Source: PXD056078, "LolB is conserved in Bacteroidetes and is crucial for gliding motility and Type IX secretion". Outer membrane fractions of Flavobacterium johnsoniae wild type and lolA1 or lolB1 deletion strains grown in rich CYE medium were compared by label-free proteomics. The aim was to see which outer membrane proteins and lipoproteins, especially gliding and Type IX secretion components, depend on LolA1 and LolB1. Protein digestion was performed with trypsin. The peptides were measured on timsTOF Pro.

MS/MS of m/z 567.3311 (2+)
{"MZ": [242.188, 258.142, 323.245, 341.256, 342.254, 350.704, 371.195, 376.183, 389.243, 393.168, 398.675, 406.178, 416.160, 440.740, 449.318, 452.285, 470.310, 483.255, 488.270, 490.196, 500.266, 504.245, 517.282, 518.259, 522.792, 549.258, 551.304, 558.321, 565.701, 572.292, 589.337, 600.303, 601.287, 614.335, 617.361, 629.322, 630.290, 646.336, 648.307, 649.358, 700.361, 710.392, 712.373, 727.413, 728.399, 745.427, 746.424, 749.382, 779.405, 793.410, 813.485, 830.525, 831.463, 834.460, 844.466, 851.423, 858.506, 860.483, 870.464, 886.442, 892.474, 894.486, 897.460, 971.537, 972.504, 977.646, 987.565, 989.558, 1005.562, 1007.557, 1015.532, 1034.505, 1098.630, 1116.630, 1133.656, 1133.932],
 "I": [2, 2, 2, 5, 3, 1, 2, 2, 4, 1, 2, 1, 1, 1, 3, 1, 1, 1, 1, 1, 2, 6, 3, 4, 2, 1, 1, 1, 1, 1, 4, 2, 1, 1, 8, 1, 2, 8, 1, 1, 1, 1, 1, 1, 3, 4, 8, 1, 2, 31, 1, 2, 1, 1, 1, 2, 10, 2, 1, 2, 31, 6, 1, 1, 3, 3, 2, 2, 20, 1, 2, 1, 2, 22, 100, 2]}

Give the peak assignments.
242.19 → b2+
258.14 → y2-H2O+
323.25 → b3-H2O+
341.26 → b3+
371.20 → int. EQI
389.24 → y3+
470.31 → b4-H2O+
500.27 → y4-NH3+
504.25 → int. VFEQ
518.26 → int. FEQI
558.32 → precursor-H2O++
617.36 → b5+
629.32 → y5-NH3+
646.34 → y5+
727.41 → b6-H2O+
728.40 → b6-NH3+
745.43 → b6+
793.41 → y6+
858.51 → b7+
892.47 → y7+
987.57 → b8+
1005.56 → y8+
1133.66 → precursor+

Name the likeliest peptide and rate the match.
KLVFEQIEK 99%

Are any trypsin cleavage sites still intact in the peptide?
1 (after K1).

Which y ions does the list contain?
y3, y5, y6, y7 and y8.

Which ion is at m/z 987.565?
The signal at m/z 987.565 is annotated b8+: the first 8 residues (KLVFEQIE), charge 1+.

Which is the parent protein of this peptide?
3-hydroxyacyl-CoA dehydrogenase (BKM63_23045, A0A1J7BM10), residues 116 to 124; the same sequence is also encoded elsewhere (other genes: 1).